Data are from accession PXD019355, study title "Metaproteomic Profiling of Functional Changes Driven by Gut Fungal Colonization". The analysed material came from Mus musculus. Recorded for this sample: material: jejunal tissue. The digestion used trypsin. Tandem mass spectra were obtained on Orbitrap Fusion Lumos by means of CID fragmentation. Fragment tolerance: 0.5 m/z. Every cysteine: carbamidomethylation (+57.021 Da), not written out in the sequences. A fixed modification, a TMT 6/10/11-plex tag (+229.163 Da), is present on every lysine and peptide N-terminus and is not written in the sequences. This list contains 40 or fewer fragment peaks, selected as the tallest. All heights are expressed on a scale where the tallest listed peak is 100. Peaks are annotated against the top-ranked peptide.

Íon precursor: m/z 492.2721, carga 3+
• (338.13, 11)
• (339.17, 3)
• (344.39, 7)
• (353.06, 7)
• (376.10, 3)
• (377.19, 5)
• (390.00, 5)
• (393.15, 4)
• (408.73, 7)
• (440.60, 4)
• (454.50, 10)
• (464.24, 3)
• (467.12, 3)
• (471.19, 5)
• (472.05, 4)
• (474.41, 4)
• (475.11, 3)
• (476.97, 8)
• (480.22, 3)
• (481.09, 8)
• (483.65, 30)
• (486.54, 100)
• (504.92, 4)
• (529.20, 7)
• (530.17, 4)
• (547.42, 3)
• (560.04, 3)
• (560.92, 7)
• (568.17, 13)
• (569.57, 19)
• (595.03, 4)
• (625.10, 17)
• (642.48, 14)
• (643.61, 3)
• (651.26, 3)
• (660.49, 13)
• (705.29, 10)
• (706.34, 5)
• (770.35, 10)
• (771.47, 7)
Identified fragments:
338.13  y2 +YR
467.12  y3 +E
568.17  y4 +T
705.29  y5 +H
353.06  y5^2
529.20  b2 +WL
770.35  b4 +LQ
454.50  b5^2 +H
569.57  b7^2 +TE
642.48  b3 or b8-17^2
486.54  parent-18^3
706.34  y5 M+1
Interpretation: WLLQHTEYR (prob. 0.99)
Elemental formula: C66[13C]4H104N17[15N]O17 | Theoretical neutral mass: 1473.7931 Da | Mass error: +0.9 ppm | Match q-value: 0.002 | Observed mass: 1473.794 Da | Order not fixed by the main ion series: W1-L2, L3-Q4, Y8-R9